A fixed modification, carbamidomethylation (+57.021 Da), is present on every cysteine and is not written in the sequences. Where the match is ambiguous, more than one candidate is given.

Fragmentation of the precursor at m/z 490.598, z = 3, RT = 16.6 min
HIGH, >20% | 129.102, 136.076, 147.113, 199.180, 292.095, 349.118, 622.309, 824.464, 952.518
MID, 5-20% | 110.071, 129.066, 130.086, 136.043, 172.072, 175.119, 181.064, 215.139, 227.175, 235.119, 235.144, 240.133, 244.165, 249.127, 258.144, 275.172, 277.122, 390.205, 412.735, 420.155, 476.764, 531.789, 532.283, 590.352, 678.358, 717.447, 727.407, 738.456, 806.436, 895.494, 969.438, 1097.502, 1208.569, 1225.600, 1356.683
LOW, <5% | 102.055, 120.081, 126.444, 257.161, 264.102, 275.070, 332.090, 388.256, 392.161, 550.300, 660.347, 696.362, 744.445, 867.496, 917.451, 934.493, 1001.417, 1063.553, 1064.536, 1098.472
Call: LIM[Dioxidation]QGAPHTTLQK
Conf.: good, 90%
Mods: dioxidation on M3
Chemical formula: C63H108N18O20S
Theoretical neutral mass: 1468.7708 Da
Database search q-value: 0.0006
Protein match: AAA+ ATPase domain-containing protein (SMACR_08696, A0A8S8ZF96)
Taxon: Sordaria macrospora
Matched peaks:
| m/z | ion |
|---|---|
| 199.180 | a(2) |
| 824.464 | y(7) |
| 349.118 | int M[Dioxidation]QG |
| 129.102 | y(1)-H2O |
| 952.518 | y(9) |
| 292.095 | int M[Dioxidation]Q |
| 622.309 | y(11)^2+ |
| 147.113 | y(1) |
| 590.352 | y(5) |
| 1356.683 | y(12) |
| 227.175 | b(2) |
| 532.283 | y(10)-NH3^2+ |
| 412.735 | y(7)^2+ |
| 277.122 | int IM[Dioxidation] |
| 130.086 | y(1)-NH3 |
| 110.071 | imm(H) |
| 420.155 | int M[Dioxidation]QGA |
| 1225.600 | y(11)-H2O |
| 678.358 | int PHTTLQ |
| 531.789 | y(10)-H2O^2+ |
| 258.144 | y(2)-NH3 |
| 215.139 | int TL |
| 235.119 | int PH |
| 727.407 | y(6) |
| 476.764 | y(9)^2+ |
| 129.066 | int GA |
| 895.494 | y(8) |
| 249.127 | int IM[Dioxidation]-CO |
| 390.205 | b(3) |
| 275.172 | y(2) |
| 264.102 | int M[Dioxidation]Q-CO |
| 257.161 | y(2)-H2O |
| 1063.553 | y(10)-NH3 |
| 550.300 | int PHTTL |
| 388.256 | y(3) |

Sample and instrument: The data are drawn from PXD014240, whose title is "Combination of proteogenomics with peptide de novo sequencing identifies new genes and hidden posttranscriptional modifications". The sample comes from Sordaria macrospora. The sample: strain: R19027 (wild type); genotype: wild type; genome: PRJNA391581; material: mycelium; time: 7 days; medium: BMM liquid medium; method: trypsin digestion, pH 8. Proteolytic enzyme: trypsin.